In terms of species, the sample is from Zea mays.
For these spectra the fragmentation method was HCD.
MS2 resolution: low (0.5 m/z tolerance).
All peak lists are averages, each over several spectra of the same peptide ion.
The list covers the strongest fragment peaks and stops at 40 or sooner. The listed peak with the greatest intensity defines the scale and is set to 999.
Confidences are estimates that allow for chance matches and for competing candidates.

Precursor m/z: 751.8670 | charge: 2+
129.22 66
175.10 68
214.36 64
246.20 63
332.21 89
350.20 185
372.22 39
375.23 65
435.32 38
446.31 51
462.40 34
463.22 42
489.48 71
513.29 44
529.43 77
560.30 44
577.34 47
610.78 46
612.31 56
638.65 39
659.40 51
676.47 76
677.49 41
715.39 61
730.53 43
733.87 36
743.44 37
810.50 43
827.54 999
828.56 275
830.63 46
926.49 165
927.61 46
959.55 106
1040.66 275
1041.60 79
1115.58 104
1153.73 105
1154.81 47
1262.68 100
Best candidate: DSM[Oxidation]INVPQNLEAR - 0.99
Modified residues: oxidation on M3; Molecular formula: C61H103N19O23S; Theoretical neutral mass: 1501.7195 Da; Cleavages seen: 7 of 12; Order not fixed by the main ion series: D1-M3, Q8-L10, A12-R13
Matched peaks:
m/z 827.54: y7
m/z 828.56: y7 isotope
m/z 1040.66: y9
m/z 350.20: b3
m/z 926.49: y8
m/z 1153.73: y10
m/z 332.21: b3-H2O
m/z 1041.60: y9 isotope
m/z 676.47: b6
m/z 375.23: y3
m/z 246.20: y2
m/z 659.40: b6-NH3
m/z 577.34: b5
m/z 1154.81: y10 isotope
m/z 927.61: y8 isotope
m/z 560.30: b5-NH3
m/z 730.53: y6
m/z 810.50: y7-NH3
m/z 463.22: b4
m/z 677.49: b6 isotope
m/z 435.32: a4